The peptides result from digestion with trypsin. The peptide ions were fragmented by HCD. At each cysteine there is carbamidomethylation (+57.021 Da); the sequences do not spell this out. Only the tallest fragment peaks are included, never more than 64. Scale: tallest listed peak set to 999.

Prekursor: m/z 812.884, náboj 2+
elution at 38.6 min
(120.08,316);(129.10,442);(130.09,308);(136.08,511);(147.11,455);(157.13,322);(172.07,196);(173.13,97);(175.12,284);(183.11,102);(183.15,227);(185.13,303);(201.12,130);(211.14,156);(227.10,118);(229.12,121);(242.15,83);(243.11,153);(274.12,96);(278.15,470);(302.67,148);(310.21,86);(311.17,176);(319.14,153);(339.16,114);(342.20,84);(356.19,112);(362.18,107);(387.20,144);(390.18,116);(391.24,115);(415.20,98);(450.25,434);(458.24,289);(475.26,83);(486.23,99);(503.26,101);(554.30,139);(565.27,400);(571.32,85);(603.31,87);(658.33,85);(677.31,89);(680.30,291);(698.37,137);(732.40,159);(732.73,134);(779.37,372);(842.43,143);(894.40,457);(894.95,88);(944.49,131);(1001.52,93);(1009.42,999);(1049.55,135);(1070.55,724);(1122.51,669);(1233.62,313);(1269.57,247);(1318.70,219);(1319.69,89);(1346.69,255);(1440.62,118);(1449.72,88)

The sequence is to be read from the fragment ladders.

Precursor record: m/z 812.884 | charge 2+ | neutral mass 1623.753 Da.

y series (read from the C-terminus; start 19.018, water plus a proton):
y1 175.12: +156.10 = R
y3 450.25: +275.13 = a gap that could be F + Q, or K + M(+15.99)
y4 565.27: +115.02 = D
y5 680.30: +115.03 = D
y6 779.37: +99.07 = V
y7 894.40: +115.03 = D
y8 1009.42: +115.02 = D
y9 1122.51: +113.09 = L/I
y10 1269.57: +147.06 = F
y12 1440.62: +171.05 = a gap that could be G + N
The whole peptide (MH+) lies 184.14 above the last y ion, matching a gap that could be A + L/I

Take a proton (1.007) as the start and read the b series from the N-terminus:
b2 185.13: +184.12 = a gap that could be A + L/I
b3 242.15: +57.02 = G
b4 356.19: +114.04 = N
b5 503.26: +147.07 = F

From these steps alone: <184.12>GNFLDDVDD<275.13>R. L stands for leucine or isoleucine, which have the same mass.

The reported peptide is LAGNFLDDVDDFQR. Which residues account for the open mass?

- LA: calculated 184.121, observed 184.12
- FQ: calculated 275.127, observed 275.13
Its calculated mass is 1623.753 Da, and the precursor gives 1623.753.

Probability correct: 0.99
Matched peaks: y1 = 175.12 | y3 = 450.25 | y4 = 565.27 | y5 = 680.30 | y6 = 779.37 | y7 = 894.40 | y8 = 1009.42 | y9 = 1122.51 | y10 = 1269.57 | y12 = 1440.62 | b2 = 185.13 | b3 = 242.15 | b4 = 356.19 | b5 = 503.26 | b4-NH3 = 339.16 | b5-NH3 = 486.23 | a2 = 157.13 | a5 = 475.26 | int GN = 172.07 | int LD-CO = 201.12 | int LD = 229.12 | int AGN = 243.11 | int GNF = 319.14 | int AGNF = 390.18 | imm. F = 120.08